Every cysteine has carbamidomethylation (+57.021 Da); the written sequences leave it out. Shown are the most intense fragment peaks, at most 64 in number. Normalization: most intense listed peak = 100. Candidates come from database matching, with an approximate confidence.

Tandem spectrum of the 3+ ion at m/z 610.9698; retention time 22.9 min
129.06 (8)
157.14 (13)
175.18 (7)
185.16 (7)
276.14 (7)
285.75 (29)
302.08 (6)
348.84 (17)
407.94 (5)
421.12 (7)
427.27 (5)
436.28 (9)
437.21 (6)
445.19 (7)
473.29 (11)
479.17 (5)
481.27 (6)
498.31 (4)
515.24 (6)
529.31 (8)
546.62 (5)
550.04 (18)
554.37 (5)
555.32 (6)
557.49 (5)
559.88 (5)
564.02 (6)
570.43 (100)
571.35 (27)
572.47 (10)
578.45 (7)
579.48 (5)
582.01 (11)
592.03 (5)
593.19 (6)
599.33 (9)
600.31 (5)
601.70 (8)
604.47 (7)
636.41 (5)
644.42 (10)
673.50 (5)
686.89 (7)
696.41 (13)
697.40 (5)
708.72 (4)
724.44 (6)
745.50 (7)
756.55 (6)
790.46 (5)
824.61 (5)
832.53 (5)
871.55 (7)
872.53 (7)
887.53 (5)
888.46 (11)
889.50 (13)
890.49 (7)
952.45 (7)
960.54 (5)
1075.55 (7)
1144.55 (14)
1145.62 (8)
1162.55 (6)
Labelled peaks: y1 = 175.18, y5 = 473.29, y6 = 570.43, y6^2+ = 285.75, y8 = 756.55, y9 = 871.55, y9^2+ = 436.28, b5 = 644.42, b6 = 745.50, b7 = 832.53, b8 = 889.50, b9 = 960.54, b10 = 1075.55, b11 = 1162.55, b11^2+ = 582.01, y1-H2O = 157.14, b4-NH3 = 498.31, b11-H2O = 1144.55, y6 M+1 = 571.35, b8 M+1 = 890.49, b11-H2O M+1 = 1145.62
What it could be: {"QRTEETSGADSVPGGALR": "confident, 99%"}
Elemental formula: C73H123N25O30
Calculated monoisotopic mass: 1829.8868 Da
Taxon: Toxoplasma gondii
Neutral mass: 1829.888 Da
Residues whose order the peaks leave open: Q1-E5, G14-L17

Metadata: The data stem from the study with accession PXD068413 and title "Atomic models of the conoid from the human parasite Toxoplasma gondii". The sample originates from Toxoplasma gondii. The digesting enzyme was trypsin. Run on Orbitrap Eclipse. Fragment masses are of low resolution, good to about 0.5 m/z.